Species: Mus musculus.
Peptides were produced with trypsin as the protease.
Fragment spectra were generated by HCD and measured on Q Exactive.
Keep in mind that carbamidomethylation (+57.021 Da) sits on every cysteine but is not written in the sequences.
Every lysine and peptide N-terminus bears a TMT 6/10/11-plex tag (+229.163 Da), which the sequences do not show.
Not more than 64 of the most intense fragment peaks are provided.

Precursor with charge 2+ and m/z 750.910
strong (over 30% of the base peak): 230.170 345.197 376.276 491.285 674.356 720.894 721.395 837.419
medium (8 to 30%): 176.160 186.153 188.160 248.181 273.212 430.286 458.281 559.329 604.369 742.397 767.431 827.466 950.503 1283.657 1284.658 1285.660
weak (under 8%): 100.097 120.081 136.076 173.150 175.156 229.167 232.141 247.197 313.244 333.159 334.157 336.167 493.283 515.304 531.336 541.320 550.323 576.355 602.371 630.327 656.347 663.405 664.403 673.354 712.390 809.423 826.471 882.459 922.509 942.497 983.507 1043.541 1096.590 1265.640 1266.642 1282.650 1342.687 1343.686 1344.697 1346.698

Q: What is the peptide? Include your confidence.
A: DIESHAENK (confidence 90%)

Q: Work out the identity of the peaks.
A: y1 376.276, y7 1043.541, b1 345.197, b2 458.281, b4 674.356, b6 882.459, b4-H2O 656.347, a2 430.286, a3 559.329, precursor-NH3++ 742.397, cleaved tag 230.170

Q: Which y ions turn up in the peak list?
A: y1 and y7.